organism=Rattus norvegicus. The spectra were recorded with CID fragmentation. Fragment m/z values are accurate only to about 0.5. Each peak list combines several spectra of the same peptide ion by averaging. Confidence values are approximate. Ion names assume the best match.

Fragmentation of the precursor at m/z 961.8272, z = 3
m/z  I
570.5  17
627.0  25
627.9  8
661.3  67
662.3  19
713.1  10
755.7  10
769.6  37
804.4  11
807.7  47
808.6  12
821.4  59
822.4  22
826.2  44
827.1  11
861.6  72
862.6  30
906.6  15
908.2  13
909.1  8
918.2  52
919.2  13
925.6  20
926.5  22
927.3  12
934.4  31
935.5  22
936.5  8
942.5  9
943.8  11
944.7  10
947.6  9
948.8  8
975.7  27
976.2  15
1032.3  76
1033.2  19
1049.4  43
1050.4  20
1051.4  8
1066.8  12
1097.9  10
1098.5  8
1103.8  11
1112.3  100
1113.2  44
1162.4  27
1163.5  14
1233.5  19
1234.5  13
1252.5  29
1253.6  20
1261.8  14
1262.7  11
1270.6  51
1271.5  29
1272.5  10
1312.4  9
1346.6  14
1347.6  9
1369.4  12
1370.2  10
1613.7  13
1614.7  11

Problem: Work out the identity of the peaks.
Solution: y6 = 661.3, b15++ = 713.1, b16++ = 769.6, y15++ = 807.7, y7 = 821.4, y7 iso1 = 822.4, b17++ = 826.2, b18++ = 861.6, b19++ = 918.2, y8 = 934.4, y8 iso1 = 935.5, b20++ = 975.7, b21++ = 1032.3, y9 = 1049.4, y9 iso1 = 1050.4, b22++ = 1112.3, y10 = 1162.4, y10 iso1 = 1163.5, y11 = 1233.5, y11 iso1 = 1234.5, b25++ = 1261.8, b13 = 1270.6, b13 iso1 = 1271.5, b26++ = 1312.4, y12 = 1346.6, y12 iso1 = 1347.6, b27++ = 1369.4, y15 = 1613.7, y15 iso1 = 1614.7

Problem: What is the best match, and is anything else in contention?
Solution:
1. Q(pyro)VASHVGLHSASIPGILALDLC(cam)PSDTNK (confident)

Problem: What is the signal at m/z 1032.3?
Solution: Peak m/z 1032.3 -> b21++: the first 21 residues (QVASHVGLHSASIPGILALDL), charge 2+.